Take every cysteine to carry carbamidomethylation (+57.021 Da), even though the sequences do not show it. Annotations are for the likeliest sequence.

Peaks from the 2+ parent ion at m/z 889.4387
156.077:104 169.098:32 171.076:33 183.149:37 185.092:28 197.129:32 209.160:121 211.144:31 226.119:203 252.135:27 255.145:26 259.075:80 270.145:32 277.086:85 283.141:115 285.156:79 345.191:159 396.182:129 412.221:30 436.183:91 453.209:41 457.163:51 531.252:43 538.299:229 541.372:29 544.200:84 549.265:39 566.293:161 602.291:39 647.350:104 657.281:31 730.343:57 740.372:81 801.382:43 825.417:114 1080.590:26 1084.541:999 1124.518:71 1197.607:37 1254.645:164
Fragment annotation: 1084.541 -> y12, 226.119 -> PQ internal, 1254.645 -> y14, 566.293 -> P(ox)GPQGL internal, 345.191 -> y3, 396.182 -> b5, 283.141 -> GPQ internal, 825.417 -> y18 2+, 740.372 -> y16 2+, 730.343 -> y8, 801.382 -> y9, 531.252 -> y5, 453.209 -> P(ox)GPQG internal, 602.291 -> y6, 1197.607 -> y13, 171.076 -> P(ox)G internal, 412.221 -> QGLP(ox) internal, 185.092 -> AP(ox) internal
Proposed peptide: GAP(ox)GPQGLP(ox)GLAGAAGEP(ox)GR
Estimated probability: 0.40
Other possibilities: GAPGP(ox)QGLP(ox)GLAGAAGEP(ox)GR (prob. 0.30); anything else (prob. 0.30)

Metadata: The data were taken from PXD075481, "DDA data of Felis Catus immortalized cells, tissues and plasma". organism=Felis catus. The protease here was trypsin. Instrument: Q Exactive HF; fragmentation: HCD.